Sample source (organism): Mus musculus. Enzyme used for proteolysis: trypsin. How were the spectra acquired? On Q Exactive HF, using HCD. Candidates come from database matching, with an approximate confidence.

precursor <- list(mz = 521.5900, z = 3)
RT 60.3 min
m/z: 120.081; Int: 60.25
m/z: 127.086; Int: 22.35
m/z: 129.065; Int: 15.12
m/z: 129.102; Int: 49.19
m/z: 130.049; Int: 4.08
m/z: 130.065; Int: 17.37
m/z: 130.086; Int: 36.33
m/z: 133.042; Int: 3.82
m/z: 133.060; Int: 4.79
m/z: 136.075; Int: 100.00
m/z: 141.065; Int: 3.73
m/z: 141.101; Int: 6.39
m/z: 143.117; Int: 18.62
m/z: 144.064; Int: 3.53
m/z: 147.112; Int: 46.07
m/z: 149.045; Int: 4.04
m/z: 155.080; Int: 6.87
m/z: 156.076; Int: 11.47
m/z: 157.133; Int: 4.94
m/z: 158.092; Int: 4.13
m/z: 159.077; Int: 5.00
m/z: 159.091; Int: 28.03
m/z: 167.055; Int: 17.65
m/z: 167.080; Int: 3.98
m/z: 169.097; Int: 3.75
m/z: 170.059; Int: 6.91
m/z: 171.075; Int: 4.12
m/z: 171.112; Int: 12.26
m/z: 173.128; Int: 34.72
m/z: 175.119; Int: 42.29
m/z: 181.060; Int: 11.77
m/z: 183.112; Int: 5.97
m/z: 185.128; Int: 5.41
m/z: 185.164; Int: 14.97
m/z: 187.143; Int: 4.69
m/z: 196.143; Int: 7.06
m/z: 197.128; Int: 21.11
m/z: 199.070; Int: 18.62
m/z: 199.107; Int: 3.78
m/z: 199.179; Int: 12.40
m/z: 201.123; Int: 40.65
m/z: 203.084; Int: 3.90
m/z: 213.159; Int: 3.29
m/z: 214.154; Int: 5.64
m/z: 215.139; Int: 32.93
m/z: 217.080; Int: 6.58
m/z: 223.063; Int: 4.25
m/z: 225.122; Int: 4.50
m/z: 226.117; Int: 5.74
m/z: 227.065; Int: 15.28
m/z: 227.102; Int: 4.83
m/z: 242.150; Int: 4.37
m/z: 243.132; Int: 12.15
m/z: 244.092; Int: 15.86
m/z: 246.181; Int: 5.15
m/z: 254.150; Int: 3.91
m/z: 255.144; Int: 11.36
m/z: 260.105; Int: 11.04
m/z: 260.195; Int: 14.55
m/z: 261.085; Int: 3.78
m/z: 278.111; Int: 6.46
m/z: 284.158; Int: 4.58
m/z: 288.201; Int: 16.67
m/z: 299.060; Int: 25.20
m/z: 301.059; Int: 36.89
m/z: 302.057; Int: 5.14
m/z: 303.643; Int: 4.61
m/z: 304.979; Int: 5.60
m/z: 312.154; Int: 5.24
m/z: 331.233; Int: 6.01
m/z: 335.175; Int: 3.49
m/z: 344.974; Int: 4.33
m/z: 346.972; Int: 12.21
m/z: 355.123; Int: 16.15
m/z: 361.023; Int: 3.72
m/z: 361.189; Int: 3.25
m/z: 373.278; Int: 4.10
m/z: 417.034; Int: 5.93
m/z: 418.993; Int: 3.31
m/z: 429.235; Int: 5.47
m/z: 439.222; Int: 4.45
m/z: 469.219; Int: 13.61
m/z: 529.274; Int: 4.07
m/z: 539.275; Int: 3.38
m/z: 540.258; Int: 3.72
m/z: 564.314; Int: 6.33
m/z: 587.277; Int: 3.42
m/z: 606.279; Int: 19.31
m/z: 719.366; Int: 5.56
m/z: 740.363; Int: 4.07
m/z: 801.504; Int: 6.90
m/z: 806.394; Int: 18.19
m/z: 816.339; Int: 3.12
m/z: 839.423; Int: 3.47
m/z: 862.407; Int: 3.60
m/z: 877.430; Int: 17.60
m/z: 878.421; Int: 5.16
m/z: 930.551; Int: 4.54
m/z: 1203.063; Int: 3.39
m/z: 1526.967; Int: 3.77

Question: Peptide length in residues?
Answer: Length: 13 residues.

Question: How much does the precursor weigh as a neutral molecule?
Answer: 1561.748 Da [(m/z − 1.00728) × 3].

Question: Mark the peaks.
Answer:
- 175.119: y1
- 469.219: y3
- 606.279: y4
- 303.643: y4^2+
- 719.366: y5
- 806.394: y6
- 877.430: y7
- 439.222: y7^2+
- 539.275: y9^2+
- 158.092: y1-17
- 227.065: b2-18
- 355.123: b3-18
- 217.080: a2
- 136.075: Imm-Y

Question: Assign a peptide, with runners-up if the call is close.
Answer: EDQLSLASIHYMR
ID confidence: 99%

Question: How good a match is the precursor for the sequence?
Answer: Taking 521.5926 as the calculated m/z, the error equals -4.9 ppm.

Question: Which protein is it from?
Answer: Intraflagellar transport protein 56 (Ift56, Q8BS45), residues 152 to 164.